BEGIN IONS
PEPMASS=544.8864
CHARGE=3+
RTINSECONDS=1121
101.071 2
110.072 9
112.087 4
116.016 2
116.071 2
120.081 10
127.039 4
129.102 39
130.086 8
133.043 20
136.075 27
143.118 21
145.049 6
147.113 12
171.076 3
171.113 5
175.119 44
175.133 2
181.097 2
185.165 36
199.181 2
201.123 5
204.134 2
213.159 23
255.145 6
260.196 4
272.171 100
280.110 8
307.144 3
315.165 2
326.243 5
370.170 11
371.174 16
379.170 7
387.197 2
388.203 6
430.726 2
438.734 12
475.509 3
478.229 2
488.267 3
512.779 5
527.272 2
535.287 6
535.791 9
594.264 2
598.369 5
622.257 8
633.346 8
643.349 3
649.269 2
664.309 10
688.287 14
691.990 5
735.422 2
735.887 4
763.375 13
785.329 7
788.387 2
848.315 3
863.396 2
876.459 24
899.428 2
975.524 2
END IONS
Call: C[Carbamidomethyl]FKGEYC[Carbamidomethyl]GDEDPR
Conf.: 99%
PTMs: carbamidomethylation on C1 and carbamidomethylation on C7
Monoisotopic mass: 1631.6344 Da
Error: +1.8 ppm
Share of listed intensity explained: 43%
Residues whose order the peaks leave open: C1-E5, G8-E10
Fragment matches: 175.119 -> y1 | 272.171 -> y2 | 387.197 -> y3 | 688.287 -> y6 | 848.315 -> y7 | 622.257 -> b5 | 785.329 -> b6 | 255.145 -> y2-NH3 | 370.170 -> y3-NH3 | 133.043 -> a1 | 280.110 -> a2 | 594.264 -> a5 | 315.165 -> internal-KGE | 478.229 -> internal-KGEY | 112.087 -> imm(R-NH3) | 120.081 -> imm(F) | 136.075 -> imm(Y)

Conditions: Source organism: Homo sapiens. The sample: material: ejaculated spermatozoa. The protease used was trypsin. Fragmentation technique: HCD.